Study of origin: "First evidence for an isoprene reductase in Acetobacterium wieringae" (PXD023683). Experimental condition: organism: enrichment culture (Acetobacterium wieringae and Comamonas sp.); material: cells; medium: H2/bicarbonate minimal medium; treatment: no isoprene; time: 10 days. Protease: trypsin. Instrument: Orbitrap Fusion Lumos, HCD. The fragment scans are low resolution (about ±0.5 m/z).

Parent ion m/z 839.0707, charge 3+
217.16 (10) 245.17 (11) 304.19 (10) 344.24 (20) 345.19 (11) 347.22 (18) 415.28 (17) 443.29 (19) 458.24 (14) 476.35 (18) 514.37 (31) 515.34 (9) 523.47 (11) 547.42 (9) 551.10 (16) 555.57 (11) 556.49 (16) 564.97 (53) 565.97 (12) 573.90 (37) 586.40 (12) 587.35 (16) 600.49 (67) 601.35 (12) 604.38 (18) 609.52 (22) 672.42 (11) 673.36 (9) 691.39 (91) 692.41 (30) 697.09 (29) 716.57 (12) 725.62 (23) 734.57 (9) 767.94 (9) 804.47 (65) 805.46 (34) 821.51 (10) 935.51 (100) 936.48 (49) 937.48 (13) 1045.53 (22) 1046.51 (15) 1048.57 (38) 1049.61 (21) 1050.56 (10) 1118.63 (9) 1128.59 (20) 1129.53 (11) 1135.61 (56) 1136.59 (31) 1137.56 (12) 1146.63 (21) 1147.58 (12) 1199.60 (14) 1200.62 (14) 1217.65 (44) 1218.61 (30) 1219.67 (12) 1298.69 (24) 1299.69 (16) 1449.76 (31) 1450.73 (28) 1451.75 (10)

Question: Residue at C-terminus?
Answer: K (lysine).

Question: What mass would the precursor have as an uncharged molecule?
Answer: The value is 2514.190 Da, the product of (m/z − 1.00728) and 3.

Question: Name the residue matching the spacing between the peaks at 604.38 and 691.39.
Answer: The step is 87.01; serine (S) has residue mass 87.03 and matches it.

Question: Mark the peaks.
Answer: 347.22 = y3; 476.35 = y4; 604.38 = y5; 691.39 = y6; 804.47 = y7; 935.51 = y8; 1048.57 = y9; 1135.61 = y10; 1298.69 = y11; 344.24 = b3; 443.29 = b4; 514.37 = b5; 672.42 = b7; 1045.53 = b11; 523.47 = b11++; 1146.63 = b12; 573.90 = b12++; 1217.65 = b13; 609.52 = b13++; 734.57 = b15++; 458.24 = y4-H2O; 586.40 = y5-H2O; 587.35 = y5-NH3; 1118.63 = y10-NH3; 1128.59 = b12-H2O; 564.97 = b12-H2O++; 600.49 = b13-H2O++; 1449.76 = b15-H2O; 725.62 = b15-H2O++; 415.28 = a4; 1199.60 = b13-H2O or y23-H2O++; 515.34 = b5 isotope; 692.41 = y6 isotope; 805.46 = y7 isotope; 936.48 = y8 isotope; 1046.51 = b11 isotope; 1049.61 = y9 isotope; 1129.53 = b12-H2O isotope; 1136.59 = y10 isotope; 1147.58 = b12 isotope; 1218.61 = b13 isotope; 1299.69 = y11 isotope; 1450.73 = b15-H2O isotope

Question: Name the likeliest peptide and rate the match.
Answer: VPFVAGTGSNDTAYSIMLSQEAEK
Chance of being right: 0.99

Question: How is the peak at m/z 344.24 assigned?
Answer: The ion b3 gives the peak at m/z 344.24; it corresponds to the first 3 residues (VPF), charge 1+.

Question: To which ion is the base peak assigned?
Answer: That's y8 at m/z 935.51, in other words the last 8 residues (MLSQEAEK), charge 1+.

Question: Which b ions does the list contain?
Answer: b3, b4, b5, b7, b11, b12, b13 and b15.